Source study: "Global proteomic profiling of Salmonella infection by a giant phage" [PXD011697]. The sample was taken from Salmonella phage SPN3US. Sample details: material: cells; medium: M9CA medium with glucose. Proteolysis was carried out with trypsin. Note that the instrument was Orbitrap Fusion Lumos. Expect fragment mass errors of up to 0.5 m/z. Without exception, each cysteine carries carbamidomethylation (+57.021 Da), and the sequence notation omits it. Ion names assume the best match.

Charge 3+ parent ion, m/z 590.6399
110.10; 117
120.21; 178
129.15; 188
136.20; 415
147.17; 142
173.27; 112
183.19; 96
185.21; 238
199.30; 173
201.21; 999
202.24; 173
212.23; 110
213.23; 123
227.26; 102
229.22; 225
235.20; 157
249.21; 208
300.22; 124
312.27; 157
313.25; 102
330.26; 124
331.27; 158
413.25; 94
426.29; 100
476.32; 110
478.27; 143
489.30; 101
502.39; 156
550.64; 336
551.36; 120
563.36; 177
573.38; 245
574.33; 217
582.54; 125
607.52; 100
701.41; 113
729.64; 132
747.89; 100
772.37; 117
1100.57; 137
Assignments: 147.17 y1, 550.64 y9 2+, 229.22 b2, 129.15 y1-H2O, 201.21 a2, 330.26 a3, 110.10 immonium H, 120.21 immonium F
Peptide call: DIESLLPHNESLFQK 90%
Modifications: none | Chemical formula: C79H124N20O26 | Calculated monoisotopic mass: 1768.8996 Da | Bonds covered: 3 of 14 | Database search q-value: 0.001 | Neutral mass: 1768.898 Da | Order taken from the database: D1-I2, E3-L6, P7-Q14